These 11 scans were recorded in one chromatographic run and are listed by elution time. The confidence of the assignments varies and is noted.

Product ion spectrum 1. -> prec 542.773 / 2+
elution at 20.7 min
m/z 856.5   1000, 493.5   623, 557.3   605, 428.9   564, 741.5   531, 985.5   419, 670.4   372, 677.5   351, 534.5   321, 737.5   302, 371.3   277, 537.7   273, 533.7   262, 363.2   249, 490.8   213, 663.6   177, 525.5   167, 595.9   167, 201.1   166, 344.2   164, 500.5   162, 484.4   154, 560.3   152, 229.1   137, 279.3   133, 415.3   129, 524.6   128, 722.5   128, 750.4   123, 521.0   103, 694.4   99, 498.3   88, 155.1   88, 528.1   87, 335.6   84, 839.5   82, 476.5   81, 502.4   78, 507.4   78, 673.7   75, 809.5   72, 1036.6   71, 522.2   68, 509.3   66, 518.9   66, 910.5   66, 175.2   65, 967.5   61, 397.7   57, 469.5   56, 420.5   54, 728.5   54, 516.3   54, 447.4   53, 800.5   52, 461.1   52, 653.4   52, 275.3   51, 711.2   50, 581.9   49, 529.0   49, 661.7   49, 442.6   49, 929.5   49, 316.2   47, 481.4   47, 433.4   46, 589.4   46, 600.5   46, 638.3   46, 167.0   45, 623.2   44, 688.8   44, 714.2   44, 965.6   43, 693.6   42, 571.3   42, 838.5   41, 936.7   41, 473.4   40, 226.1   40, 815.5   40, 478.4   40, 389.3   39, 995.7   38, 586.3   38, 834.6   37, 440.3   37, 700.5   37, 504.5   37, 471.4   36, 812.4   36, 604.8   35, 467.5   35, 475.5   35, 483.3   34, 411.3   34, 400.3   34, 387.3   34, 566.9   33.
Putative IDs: {"VEDALH[Carbamidomethyl]STR": "90%"}
Annotation: 175.2: y1, 201.1: a2, 229.1: b2, 279.3: y4++, 316.2: a3, 344.2: b3, 363.2: y3, 371.3: y6++, 387.3: a4, 415.3: b4, 428.9: y7++, 484.4: y8-H2O++, 493.5: y8++, 533.7: precursor-H2O++, 557.3: y4, 653.4: y5-NH3, 670.4: y5, 694.4: a6, 722.5: b6, 741.5: y6, 809.5: b7, 838.5: y7-H2O, 839.5: y7-NH3, 856.5: y7, 910.5: b8, 967.5: y8-H2O, 985.5: y8

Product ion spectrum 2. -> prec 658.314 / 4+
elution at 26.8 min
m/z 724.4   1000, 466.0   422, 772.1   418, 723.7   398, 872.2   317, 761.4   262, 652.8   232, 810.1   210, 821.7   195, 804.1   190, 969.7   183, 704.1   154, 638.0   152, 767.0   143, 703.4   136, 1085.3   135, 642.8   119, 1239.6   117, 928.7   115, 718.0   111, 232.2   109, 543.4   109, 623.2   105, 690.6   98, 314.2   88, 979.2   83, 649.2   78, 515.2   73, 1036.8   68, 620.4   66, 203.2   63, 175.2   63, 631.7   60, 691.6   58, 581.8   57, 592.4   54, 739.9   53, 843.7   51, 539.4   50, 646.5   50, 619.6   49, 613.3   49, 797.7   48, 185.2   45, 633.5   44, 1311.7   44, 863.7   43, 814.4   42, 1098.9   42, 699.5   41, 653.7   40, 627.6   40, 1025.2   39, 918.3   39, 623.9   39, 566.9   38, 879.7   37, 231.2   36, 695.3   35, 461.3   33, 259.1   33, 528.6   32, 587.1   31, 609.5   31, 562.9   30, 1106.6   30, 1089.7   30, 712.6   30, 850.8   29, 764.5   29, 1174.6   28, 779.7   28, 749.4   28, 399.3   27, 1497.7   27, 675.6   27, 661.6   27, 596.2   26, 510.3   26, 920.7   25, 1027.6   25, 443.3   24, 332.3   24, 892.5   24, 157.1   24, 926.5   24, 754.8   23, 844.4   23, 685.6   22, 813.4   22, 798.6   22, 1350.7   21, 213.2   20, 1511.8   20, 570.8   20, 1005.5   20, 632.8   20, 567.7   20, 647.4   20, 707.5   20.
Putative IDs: {"TTEEPDTLTVHGSESDLRGASVDGR as its M+1 isotope": "99%"}
Annotation: 157.1: y1-H2O, 185.2: b2-H2O, 203.2: b2, 232.2: y2, 314.2: b3-H2O, 332.3: b3, 461.3: b4, 466.0: y9++, 703.4: y14++, 723.7: y21+++, 749.4: b14++, 767.0: y22+++, 772.1: y15++, 810.1: y23+++, 821.7: y16++, 872.2: y17++, 928.7: y18++, 979.2: y19++, 1036.8: y20++, 1085.3: y21++, 1497.7: b14

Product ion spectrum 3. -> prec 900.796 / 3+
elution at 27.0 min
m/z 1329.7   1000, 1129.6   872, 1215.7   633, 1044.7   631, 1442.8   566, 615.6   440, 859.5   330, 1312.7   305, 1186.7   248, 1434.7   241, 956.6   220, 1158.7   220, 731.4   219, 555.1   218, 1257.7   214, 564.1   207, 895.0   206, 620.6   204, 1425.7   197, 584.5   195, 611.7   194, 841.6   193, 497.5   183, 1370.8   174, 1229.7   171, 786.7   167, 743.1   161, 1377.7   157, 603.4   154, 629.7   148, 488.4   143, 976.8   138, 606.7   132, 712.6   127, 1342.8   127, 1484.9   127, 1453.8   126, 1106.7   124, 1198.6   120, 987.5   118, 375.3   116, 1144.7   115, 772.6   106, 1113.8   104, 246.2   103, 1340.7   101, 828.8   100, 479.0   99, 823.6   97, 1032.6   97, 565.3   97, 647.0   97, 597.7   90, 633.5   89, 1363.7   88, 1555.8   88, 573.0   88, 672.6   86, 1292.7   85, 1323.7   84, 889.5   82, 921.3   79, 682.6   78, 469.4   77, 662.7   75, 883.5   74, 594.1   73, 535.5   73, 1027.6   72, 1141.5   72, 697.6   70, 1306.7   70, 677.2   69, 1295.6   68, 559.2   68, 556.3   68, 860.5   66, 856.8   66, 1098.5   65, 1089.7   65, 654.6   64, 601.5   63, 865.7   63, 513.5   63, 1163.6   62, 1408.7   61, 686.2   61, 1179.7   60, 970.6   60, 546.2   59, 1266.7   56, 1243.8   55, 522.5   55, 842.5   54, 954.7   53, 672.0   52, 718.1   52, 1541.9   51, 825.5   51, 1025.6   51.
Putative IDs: {"RVNITKEDSTIINGNGQQQDIEAR as its M+1 isotope": "99%"}
Annotation: 246.2: y2, 375.3: y3, 479.0: b8++, 488.4: y4, 522.5: b9++, 573.0: b10++, 584.5: b5, 603.4: y5, 629.7: b11++, 686.2: b12++, 712.6: b6, 731.4: y6, 743.1: b13++, 823.6: b7-H2O, 828.8: b15++ or y15++, 841.6: b7, 859.5: y7, 860.5: y7 isotope, 956.6: b8, 970.6: y8-NH3, 987.5: y8, 1025.6: b9-H2O, 1027.6: y9-NH3, 1044.7: y9, 1106.7: b20++, 1141.5: y10-NH3, 1144.7: b10, 1158.7: y10, 1198.6: y11-NH3, 1215.7: y11, 1229.7: a11, 1257.7: b11, 1312.7: y12-NH3, 1329.7: y12, 1370.8: b12, 1425.7: y13-NH3, 1442.8: y13, 1484.9: b13, 1541.9: b14, 1555.8: y14

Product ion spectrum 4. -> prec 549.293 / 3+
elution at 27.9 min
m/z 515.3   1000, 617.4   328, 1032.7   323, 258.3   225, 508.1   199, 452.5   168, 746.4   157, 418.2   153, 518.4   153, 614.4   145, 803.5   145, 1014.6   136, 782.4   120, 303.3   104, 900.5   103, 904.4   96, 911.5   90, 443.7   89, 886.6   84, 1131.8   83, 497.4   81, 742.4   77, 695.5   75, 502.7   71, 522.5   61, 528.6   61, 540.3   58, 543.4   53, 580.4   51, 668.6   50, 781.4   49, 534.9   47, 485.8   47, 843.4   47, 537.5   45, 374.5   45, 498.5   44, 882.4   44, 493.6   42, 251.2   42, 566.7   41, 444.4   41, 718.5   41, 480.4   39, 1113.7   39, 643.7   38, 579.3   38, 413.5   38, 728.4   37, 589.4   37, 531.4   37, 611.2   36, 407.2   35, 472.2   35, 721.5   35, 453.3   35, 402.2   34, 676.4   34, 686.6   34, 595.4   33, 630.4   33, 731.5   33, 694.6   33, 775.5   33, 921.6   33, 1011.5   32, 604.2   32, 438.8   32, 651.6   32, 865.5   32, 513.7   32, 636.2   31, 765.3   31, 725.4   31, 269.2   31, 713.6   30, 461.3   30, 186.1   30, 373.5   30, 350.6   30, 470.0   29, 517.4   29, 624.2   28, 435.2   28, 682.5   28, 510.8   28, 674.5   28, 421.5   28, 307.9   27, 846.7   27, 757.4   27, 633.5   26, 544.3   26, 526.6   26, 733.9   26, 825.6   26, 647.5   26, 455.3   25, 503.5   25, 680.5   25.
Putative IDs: {"HLGPIVEGTQVPN[Deamidated]GAR": "98%"}
Annotation: 251.2: b2, 258.3: y5++, 303.3: y3, 418.2: y4, 497.4: y5-H2O, 508.1: b10-H2O++ or b10-NH3++, 515.3: y5, 518.4: b5, 614.4: y6, 617.4: b6, 725.4: y7-NH3, 742.4: y7, 803.5: b8, 843.4: y8, 886.6: b9-H2O, 900.5: y9, 904.4: b9, 1014.6: b10-H2O, 1032.7: b10, 1131.8: b11

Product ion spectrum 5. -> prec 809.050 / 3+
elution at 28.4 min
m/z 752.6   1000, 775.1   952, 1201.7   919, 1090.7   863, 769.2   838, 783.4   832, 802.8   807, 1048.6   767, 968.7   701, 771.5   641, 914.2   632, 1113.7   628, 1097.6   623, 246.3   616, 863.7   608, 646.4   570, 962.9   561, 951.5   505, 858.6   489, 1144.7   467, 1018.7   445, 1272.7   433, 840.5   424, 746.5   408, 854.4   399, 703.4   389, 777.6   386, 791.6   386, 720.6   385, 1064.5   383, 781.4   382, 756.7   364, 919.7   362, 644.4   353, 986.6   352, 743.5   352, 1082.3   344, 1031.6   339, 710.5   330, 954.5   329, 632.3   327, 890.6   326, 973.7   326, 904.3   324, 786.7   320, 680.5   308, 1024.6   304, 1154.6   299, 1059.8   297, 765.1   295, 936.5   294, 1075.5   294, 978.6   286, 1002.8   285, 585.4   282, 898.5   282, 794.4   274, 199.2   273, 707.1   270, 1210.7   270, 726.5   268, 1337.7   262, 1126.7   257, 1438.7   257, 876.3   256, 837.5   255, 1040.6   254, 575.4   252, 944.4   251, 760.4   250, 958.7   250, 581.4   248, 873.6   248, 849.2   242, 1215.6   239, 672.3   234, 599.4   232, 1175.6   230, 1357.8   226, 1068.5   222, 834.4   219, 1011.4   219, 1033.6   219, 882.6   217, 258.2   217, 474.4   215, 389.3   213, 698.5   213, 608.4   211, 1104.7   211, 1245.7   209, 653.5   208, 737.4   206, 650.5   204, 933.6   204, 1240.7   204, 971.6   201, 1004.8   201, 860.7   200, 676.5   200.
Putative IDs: {"LGHDDD[Carbamidomethyl]KTEFIENAHATLDAR": "30%", "LGH[Carbamidomethyl]DDDKTEFIENAHATLDAR": "15%", "LGHD[Carbamidomethyl]DDKTEFIENAHATLDAR": "15%", "LGHDD[Carbamidomethyl]DKTEFIENAHATLDAR": "5%"}
Too few site-determining ions to place the modification firmly.
Annotation (best match): 246.3: y2, 474.4: y4, 575.4: y5, 599.4: b10-H2O++, 608.4: b10++, 646.4: y6, 707.1: y18+++, 710.5: b6, 752.6: y19+++, 771.5: y20+++, 783.4: y7, 786.7: b13++, 794.4: y14++, 837.5: y8-NH3, 854.4: y8, 858.6: y15++, 890.6: b15++, 944.4: y16++, 968.7: y9, 1040.6: a9, 1059.8: y18++, 1068.5: b9, 1090.7: b19++, 1097.6: y10, 1210.7: y11, 1215.6: b10, 1357.8: y12

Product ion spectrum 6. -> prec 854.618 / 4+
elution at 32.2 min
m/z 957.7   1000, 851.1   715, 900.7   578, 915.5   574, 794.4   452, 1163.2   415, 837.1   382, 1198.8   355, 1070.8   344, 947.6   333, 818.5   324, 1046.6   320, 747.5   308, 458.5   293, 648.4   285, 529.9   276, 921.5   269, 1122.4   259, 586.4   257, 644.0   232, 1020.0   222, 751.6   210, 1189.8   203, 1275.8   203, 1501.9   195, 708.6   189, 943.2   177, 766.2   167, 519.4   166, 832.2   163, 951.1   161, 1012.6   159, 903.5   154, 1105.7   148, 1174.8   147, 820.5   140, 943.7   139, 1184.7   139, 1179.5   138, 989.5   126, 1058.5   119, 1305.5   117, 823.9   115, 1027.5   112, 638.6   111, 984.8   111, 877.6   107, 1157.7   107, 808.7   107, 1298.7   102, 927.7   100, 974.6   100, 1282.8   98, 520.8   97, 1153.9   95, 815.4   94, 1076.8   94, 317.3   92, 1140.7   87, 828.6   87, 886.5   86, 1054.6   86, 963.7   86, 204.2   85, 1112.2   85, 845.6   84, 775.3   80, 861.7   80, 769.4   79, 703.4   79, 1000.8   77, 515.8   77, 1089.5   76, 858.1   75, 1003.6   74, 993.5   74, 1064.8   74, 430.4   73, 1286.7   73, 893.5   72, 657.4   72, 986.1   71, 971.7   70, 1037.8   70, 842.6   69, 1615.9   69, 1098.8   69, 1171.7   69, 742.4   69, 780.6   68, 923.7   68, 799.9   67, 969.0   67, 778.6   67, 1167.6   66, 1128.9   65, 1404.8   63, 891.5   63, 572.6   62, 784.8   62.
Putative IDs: {"DADSWEDHAYDTM[Carbamidomethyl]KGSDYLGDAPAVEALC[Carbamidomethyl]R": "10%", "DADSWEDH[Carbamidomethyl]AYDTMKGSDYLGDAPAVEALC[Carbamidomethyl]R": "10%", "DADSWEDHAYDTMKGSD[Carbamidomethyl]YLGDAPAVEALC[Carbamidomethyl]R": "10%", "DAD[Carbamidomethyl]SWEDHAYDTMKGSDYLGDAPAVEALC[Carbamidomethyl]R": "5%"}
Too few site-determining ions to place the modification firmly.
Annotation (best match): 317.3: y2-H2O, 430.4: y3-H2O, 458.5: y8++, 519.4: y4, 648.4: y5, 747.5: y6, 818.5: y7, 915.5: y8, 1027.5: b9, 1305.5: b11

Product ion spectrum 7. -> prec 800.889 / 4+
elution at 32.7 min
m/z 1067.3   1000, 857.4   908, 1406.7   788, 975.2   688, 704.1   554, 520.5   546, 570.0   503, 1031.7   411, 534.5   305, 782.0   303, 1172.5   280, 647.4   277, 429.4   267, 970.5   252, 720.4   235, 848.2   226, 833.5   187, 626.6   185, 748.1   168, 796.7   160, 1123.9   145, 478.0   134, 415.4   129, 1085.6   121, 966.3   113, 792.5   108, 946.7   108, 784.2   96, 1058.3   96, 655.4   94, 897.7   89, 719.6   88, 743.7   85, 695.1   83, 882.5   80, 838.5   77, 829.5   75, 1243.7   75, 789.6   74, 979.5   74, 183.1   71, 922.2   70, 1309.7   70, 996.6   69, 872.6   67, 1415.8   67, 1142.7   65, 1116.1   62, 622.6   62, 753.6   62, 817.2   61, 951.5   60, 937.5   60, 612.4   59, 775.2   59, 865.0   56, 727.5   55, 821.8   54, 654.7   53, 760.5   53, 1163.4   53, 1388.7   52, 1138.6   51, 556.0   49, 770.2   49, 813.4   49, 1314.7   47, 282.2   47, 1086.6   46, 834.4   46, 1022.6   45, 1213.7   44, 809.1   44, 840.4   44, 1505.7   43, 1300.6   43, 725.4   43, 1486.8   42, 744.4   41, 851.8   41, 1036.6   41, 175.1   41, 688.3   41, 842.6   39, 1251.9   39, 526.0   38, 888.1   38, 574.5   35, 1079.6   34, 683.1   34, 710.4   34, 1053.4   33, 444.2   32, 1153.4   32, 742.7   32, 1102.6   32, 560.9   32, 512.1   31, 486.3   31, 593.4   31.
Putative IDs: {"VSDRFDHPIALGEEQVPHSDHWPFVER as its M+1 isotope": "98%"}
Annotation: 175.1: y1, 429.4: b7++, 478.0: b8++, 534.5: b9++, 570.0: b10++, 626.6: b11++, 647.4: y5, 704.1: y11++, 719.6: b13++, 720.4: b6, 782.0: y20+++, 784.2: b14++, 829.5: a7, 833.5: y6, 834.4: y6 isotope, 840.4: b7-NH3, 848.2: b15++, 857.4: b7, 897.7: b16++, 946.7: y15++, 966.3: b25+++ or y16-H2O++, 970.5: y7, 975.2: y16++, 1031.7: y17++, 1058.3: b19++, 1067.3: y18++, 1085.6: y8, 1086.6: y8 isotope, 1123.9: y19++, 1138.6: b10, 1172.5: y9 or y20++, 1309.7: y10, 1388.7: y11-H2O, 1406.7: y11, 1505.7: y12

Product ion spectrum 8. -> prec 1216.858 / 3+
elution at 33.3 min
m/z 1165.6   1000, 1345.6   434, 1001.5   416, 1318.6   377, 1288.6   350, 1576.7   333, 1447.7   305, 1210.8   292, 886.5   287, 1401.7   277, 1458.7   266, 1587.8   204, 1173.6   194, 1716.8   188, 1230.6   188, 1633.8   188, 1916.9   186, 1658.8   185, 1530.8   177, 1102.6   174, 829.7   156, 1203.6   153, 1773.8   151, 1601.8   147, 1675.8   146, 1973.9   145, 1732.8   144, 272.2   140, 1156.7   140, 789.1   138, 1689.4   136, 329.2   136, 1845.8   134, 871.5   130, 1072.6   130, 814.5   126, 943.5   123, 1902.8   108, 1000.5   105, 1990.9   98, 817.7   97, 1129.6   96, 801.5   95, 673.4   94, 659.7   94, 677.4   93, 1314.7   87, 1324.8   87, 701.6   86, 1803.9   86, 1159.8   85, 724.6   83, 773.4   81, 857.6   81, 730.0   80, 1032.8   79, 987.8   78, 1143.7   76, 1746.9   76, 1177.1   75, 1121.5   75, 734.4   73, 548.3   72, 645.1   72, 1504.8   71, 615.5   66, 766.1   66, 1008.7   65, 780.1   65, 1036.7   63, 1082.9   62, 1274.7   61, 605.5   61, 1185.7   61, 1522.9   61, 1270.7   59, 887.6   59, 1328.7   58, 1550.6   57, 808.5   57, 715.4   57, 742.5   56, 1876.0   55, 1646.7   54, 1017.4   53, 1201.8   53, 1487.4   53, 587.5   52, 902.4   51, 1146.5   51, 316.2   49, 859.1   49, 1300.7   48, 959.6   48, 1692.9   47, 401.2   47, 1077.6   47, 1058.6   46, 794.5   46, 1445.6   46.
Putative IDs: no peptide assigned

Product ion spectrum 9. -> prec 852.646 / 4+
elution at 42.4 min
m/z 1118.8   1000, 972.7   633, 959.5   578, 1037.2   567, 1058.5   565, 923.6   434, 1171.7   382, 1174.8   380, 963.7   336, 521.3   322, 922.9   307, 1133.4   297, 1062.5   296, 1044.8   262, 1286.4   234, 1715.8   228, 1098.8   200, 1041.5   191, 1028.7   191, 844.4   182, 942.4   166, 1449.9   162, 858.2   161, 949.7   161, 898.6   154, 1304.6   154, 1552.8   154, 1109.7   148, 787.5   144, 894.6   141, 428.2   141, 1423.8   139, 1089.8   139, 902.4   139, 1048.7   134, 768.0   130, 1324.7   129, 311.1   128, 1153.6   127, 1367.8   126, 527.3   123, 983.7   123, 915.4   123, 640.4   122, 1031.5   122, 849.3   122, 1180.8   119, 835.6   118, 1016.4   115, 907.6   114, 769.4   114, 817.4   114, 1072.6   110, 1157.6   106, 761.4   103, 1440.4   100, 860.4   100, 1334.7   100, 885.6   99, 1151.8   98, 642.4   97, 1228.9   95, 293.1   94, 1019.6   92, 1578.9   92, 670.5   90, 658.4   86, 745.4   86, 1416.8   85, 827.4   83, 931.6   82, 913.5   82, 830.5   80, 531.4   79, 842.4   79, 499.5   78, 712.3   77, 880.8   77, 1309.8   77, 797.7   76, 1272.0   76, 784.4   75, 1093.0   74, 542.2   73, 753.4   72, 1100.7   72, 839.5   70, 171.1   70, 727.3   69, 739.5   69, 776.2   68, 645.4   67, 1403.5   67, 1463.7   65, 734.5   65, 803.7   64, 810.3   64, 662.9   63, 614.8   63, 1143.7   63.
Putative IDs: {"VVDNVDSDDVIYEVGERVVELC[Carbamidomethyl]DEHPLYE as its M+1 isotope": "99%"}
Annotation: 171.1: a2, 293.1: y2-H2O, 311.1: y2, 428.2: b4, 521.3: y4, 527.3: b5, 640.4: y5-H2O, 642.4: b6, 658.4: y5, 769.4: y6-H2O, 787.5: y6, 827.4: b8-NH3, 844.4: b8, 885.6: y14-H2O++, 894.6: y14++, 902.4: y7, 922.9: y15++ or y23+++, 942.4: b9-NH3, 959.5: b9, 963.7: y16-H2O++, 972.7: y16++, 1037.2: y17++, 1041.5: b10-NH3, 1058.5: b10, 1062.5: y8, 1109.7: y18-H2O++, 1118.8: y18++, 1143.7: a11, 1153.6: b11-H2O, 1157.6: y9-H2O, 1171.7: b11, 1174.8: y19++, 1304.6: y10, 1334.7: b12, 1463.7: b13

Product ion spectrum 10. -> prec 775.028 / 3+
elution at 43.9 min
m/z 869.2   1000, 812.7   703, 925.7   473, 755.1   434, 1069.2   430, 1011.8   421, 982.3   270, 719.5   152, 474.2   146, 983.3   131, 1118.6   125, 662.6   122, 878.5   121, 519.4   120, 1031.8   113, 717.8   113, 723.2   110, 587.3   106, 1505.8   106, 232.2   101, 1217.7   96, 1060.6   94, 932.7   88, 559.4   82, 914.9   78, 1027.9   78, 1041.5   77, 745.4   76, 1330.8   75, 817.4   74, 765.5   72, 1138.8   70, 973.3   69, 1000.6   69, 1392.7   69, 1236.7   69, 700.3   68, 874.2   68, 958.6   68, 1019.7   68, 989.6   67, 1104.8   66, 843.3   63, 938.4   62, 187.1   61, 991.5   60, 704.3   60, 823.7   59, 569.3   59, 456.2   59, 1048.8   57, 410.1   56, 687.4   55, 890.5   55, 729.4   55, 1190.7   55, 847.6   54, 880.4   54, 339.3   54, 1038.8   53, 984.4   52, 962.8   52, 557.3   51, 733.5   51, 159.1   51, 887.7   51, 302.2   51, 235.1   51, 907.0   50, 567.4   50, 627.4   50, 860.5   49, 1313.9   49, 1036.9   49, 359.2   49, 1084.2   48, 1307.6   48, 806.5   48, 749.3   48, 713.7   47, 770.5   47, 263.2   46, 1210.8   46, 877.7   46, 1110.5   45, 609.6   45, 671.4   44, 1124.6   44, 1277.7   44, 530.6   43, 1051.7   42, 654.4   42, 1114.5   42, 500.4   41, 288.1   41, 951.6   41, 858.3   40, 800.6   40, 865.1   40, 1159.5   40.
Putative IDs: {"N[Deamidated]ADGDIIDALATDYERLEDGR": "98%"}
Annotation: 159.1: a2, 187.1: b2, 232.2: y2, 302.2: b3, 359.2: b4, 456.2: b5-H2O, 474.2: b5, 519.4: y8++, 559.4: a6, 569.3: b6-H2O, 587.3: b6, 627.4: y10++, 662.6: y11++, 700.3: b7, 719.5: y12++, 745.4: y6, 755.1: y13++, 812.7: y14++, 869.2: y15++, 925.7: y16++, 1011.8: y18++, 1069.2: y19++, 1104.8: y20++

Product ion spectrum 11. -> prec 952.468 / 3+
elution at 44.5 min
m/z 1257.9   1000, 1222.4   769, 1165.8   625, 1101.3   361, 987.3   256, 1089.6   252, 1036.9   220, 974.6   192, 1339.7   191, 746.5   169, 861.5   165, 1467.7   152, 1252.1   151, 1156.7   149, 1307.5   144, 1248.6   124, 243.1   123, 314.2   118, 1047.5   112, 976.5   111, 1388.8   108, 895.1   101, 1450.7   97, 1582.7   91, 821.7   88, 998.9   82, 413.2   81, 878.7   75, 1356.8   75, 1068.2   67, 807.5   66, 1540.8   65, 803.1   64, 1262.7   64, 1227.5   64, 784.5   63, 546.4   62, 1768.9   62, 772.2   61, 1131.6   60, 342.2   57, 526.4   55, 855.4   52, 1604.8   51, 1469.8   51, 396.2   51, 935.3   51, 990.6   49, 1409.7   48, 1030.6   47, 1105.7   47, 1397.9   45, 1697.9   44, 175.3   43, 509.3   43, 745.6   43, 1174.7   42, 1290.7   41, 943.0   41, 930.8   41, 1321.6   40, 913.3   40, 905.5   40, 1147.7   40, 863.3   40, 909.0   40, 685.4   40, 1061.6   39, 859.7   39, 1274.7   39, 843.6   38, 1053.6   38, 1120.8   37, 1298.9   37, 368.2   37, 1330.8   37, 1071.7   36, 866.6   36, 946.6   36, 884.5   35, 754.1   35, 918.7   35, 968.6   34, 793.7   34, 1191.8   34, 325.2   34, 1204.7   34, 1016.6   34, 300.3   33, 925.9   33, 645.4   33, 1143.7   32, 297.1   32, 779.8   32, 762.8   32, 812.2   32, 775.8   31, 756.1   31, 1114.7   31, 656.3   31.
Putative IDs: none found

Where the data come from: Sample details: run type: fraction series; organism: Candidatus Nanohaloarchaeum antarcticus with Halorubrum lacusprofundi (enrichment co-culture); material: cells (whole cell protein extract); extract: SDS-PAGE gel slice, in-gel trypsin digest; fraction: gel slice 52-95 kDa. Digest: trypsin. Measurements were performed with Orbitrap Fusion Lumos as the instrument. Fragment tolerance: 0.5 m/z.